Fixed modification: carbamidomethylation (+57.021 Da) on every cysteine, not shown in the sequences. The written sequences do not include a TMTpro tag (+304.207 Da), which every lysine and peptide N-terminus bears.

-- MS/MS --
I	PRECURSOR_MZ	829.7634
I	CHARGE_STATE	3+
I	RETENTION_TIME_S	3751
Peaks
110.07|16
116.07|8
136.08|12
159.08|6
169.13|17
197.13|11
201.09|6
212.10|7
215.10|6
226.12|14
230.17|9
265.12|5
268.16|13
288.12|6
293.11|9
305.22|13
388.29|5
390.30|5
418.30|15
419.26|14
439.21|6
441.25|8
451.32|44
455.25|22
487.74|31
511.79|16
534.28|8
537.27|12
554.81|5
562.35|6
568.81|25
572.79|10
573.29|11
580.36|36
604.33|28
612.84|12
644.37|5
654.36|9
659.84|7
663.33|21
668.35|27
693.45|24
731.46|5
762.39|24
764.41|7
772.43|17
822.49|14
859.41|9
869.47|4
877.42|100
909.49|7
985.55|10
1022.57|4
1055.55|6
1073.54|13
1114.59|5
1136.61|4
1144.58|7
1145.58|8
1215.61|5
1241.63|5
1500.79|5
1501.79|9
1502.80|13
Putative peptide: NDEVDPVAASAEYELEK (99%)
Modifications: only the fixed ones | Calculated mass: 2486.2674 Da | Cleavages seen: 14 of 16 | Protein: Neurabin-1 (PPP1R9A, Q9ULJ8) | Residues: 479-495 | Taxon: Homo sapiens | Stretches of unproven order: P6-V7, S10-A11
Interpreted peaks: 136.08 -> Y immonium; 159.08 -> AS internal; 169.13 -> PV-CO internal; 197.13 -> PV internal; 201.09 -> AE internal; 215.10 -> VD internal; 265.12 -> EY-CO internal; 268.16 -> PVA internal; 288.12 -> SAE internal; 293.11 -> EY internal; 305.22 -> cleaved tag; 419.26 -> b1; 451.32 -> y1; 534.28 -> b2; 562.35 -> y2-H2O; 580.36 -> y2; 663.33 -> b3; 693.45 -> y3; 762.39 -> b4; 822.49 -> y4; 859.41 -> b5-H2O; 877.42 -> b5; 985.55 -> y5; 1073.54 -> b7; 1114.59 -> y6; 1144.58 -> b8; 1145.58 -> b8 iso1; 1215.61 -> b9

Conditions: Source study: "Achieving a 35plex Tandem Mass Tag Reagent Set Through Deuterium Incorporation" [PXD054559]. Biological source: Homo sapiens. Cleavage enzyme: trypsin. Fragmented using HCD.